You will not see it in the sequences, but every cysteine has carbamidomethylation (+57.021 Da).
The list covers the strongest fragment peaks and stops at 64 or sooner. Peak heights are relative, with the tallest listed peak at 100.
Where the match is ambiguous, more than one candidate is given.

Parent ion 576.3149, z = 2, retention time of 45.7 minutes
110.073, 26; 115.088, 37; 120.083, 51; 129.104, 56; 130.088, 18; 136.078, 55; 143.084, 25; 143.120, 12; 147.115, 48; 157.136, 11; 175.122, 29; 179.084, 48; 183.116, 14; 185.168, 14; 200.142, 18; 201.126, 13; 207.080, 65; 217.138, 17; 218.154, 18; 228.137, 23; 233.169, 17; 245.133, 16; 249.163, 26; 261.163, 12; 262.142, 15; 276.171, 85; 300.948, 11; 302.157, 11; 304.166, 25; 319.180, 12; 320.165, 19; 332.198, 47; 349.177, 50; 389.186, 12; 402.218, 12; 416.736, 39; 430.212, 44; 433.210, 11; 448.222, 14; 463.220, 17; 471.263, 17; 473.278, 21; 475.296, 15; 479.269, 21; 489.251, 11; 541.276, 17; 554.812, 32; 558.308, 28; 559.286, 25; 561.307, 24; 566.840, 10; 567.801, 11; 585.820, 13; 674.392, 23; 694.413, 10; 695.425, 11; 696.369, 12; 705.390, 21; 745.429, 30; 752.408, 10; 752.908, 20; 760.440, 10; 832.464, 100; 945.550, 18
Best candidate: [Carbamyl]-YISALKEER
How sure: 80%
Could also be: something unlisted, 20%
Neutral mass: 1150.615 Da
Ion assignments: {"Imm-Y": 136.078, "y1+": 175.122, "a1+": 179.084, "b1+": 207.080, "b2-H2O+": 302.157, "y2+": 304.166, "b2+": 320.165, "b3-H2O+": 389.186, "y7++": 416.736, "y3+": 433.210, "y8++": 473.278, "y4+": 561.307, "precursor-NH3++": 567.801, "y5+": 674.392, "y6+": 745.429, "y7+": 832.464, "y8+": 945.550}

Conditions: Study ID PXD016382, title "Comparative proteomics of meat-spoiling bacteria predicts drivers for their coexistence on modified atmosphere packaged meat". Recorded for this sample: material: bacterial cells; medium: meat simulation medium; time: exponential growth phase. Digestion was done with trypsin. The instrument in this experiment was Q Exactive HF-X; ions were fragmented by HCD.